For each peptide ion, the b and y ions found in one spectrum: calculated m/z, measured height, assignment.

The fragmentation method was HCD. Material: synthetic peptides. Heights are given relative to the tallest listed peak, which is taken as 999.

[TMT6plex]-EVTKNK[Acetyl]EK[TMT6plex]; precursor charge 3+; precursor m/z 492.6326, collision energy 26
338.216	150	y3 2+
376.276	719	y1
395.237	210	y4 2+
486.290	200	b6 2+
505.318	999	y2
675.424	190	y3
687.424	100	b4
789.467	220	y4
801.467	210	b5

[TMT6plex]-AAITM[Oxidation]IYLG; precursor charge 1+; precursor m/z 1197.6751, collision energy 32
301.207	270	b1
372.244	763	b2
485.328	999	b3
586.376	988	b4
733.412	954	b5
846.496	775	b6
1009.559	651	b7
1122.643	303	b8

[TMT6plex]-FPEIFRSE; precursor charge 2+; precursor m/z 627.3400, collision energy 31
377.239	519	b1
391.194	30	y3
538.262	60	y4
603.334	280	b3
651.346	190	y5
716.418	290	b4
780.389	30	y6
863.486	230	b5
877.441	999	y7

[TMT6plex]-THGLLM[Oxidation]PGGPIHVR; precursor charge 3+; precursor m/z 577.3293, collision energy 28
175.119	43	y1
234.642	21	b2 2+
263.153	140	b3 2+
274.187	21	y2
311.195	11	y5 2+
319.695	430	b4 2+
331.218	11	b1
339.706	32	y6 2+
368.217	21	y7 2+
376.237	644	b5 2+
411.246	54	y3
416.743	462	y8 2+
449.755	774	b6 2+
468.277	43	b2
490.261	97	y9 2+
525.298	150	b3
526.792	43	b8 2+
555.302	21	b9 2+
603.829	21	b10 2+
621.383	86	y5
638.382	226	b4
678.405	107	y6
728.900	21	b12 2+
735.426	118	y7
751.466	172	b5
778.434	11	b13 2+
832.479	999	y8
898.502	129	b6
979.514	54	y9

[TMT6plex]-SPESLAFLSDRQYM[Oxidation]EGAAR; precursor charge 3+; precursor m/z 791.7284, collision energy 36
175.119	717	y1
246.156	64	y2
317.202	999	b1
374.215	640	y4
503.257	154	y5
543.298	205	b3
549.261	320	y9 2+
606.775	26	y10 2+
630.330	371	b4
650.293	51	y6
706.833	13	y12 2+
716.885	218	b11 2+
743.414	371	b5
780.915	115	b12 2+
813.356	38	y7
814.451	807	b6
815.886	26	y14 2+
862.446	154	b13 2+
915.944	64	y16 2+
935.964	38	b14 2+
941.415	90	y8
961.519	474	b7
980.465	26	y17 2+
1000.485	77	b15 2+
1028.991	307	y18 2+
1064.515	102	b17 2+
1074.603	141	b8
1097.516	26	y9
1100.033	141	b18 2+
1161.635	26	b9
1276.662	307	b10

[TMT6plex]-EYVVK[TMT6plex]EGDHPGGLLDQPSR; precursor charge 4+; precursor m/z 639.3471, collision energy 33
175.119	40	y1
359.213	100	b1
487.262	300	y4
505.945	190	b9 3+
520.280	869	y10 2+
522.276	20	b2
538.296	30	b10 3+
539.339	40	b5 2+
557.303	110	b11 3+
576.310	160	b12 3+
588.810	30	y11 2+
602.289	190	y5
603.860	90	b6 2+
614.005	180	b13 3+
621.345	40	b3
632.371	30	b7 2+
651.700	90	b14 3+
674.834	30	y13 2+
689.885	909	b8 2+
690.042	360	b15 3+
715.373	180	y6
732.725	60	y18 3+
758.414	999	b9 2+
794.090	10	b18 3+
828.457	40	y7
885.479	100	y8
920.504	10	b13 2+
942.500	170	y9
1039.553	120	y10

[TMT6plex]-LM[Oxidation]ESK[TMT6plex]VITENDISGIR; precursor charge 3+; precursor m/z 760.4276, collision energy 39
175.119	728	y1
288.203	62	y2
343.254	458	b1
345.224	62	y3
432.257	166	y4
490.290	42	b2
532.315	83	b5 2+
545.341	999	y5
581.849	83	b6 2+
619.332	21	b3
638.391	42	b7 2+
660.367	83	y6
774.410	187	y7
787.459	83	y12 2+
830.975	83	y13 2+
867.971	62	b11 2+
895.497	42	y14 2+
903.453	83	y8
924.513	83	b12 2+
1004.501	166	y9
1117.585	146	y10
1216.653	42	y11

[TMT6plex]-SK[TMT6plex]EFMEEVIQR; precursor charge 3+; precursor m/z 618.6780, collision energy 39
175.119	549	y1
303.178	80	y2
317.202	70	b1
337.734	60	b2 2+
402.255	340	b3 2+
416.262	80	y3
475.789	220	b4 2+
515.330	190	y4
541.309	220	b5 2+
605.831	460	b6 2+
644.373	130	y5
670.352	999	b7 2+
719.886	400	b8 2+
769.416	40	y10 2+
773.415	90	y6
776.428	70	b9 2+
803.503	10	b3
840.458	90	b10 2+
904.456	90	y7
950.571	10	b4
1051.524	80	y8
1081.612	10	b5
1339.697	20	b7
1438.765	10	b8

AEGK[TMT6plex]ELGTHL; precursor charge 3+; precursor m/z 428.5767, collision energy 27
132.102	20	y1
201.087	240	b2
258.108	50	b3
269.161	190	y2
308.187	80	b4 2+
370.208	40	y3
372.708	30	b5 2+
427.230	300	y4
429.250	170	b6 2+
513.811	60	y7 2+
540.314	140	y5
542.322	999	y8 2+
606.843	140	y9 2+
615.366	30	b4
669.357	120	y6
744.409	20	b5

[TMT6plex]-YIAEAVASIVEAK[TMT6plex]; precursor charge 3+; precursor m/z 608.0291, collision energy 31
376.276	689	y1
447.313	699	y2
576.355	999	y3
577.355	90	b3
675.424	999	y4
706.397	140	b4
777.434	899	b5
875.540	110	y6
876.503	350	b6
947.540	120	b7
1034.572	290	b8

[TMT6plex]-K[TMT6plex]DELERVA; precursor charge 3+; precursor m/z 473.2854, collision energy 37
189.123	120	y2
294.218	90	b1 2+
345.224	300	y3
351.731	999	b2 2+
416.252	949	b3 2+
472.794	699	b4 2+
537.316	769	b5 2+
587.351	250	y5
702.455	20	b2
716.394	360	y6
831.421	120	y7
1073.624	20	b5